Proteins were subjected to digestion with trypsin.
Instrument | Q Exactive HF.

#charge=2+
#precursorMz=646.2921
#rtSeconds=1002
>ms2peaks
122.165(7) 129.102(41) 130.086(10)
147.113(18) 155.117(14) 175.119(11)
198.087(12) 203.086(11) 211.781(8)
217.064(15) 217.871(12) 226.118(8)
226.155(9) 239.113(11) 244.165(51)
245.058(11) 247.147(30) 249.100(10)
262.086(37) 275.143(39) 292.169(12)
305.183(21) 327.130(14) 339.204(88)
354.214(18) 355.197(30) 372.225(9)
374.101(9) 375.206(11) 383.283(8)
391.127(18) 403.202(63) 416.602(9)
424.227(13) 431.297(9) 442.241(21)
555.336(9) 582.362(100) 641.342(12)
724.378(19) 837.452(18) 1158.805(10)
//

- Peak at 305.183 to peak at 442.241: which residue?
  Gap 137.058: histidine (H), residue mass 137.059.

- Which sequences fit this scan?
  M[+15.9949]NELM[+15.9949]AQHTGK (high, 99%)

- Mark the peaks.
  129.10 -> y1-H2O; 130.09 -> y1-NH3; 147.11 -> y1; 198.09 -> b2-CH4SO; 245.06 -> b2-NH3; 262.09 -> b2; 305.18 -> y3; 327.13 -> b3-CH4SO; 374.10 -> b3-NH3; 391.13 -> b3; 424.23 -> y4-H2O; 442.24 -> y4; 641.34 -> y6; 724.38 -> y7-CH4SO; 837.45 -> y8-CH4SO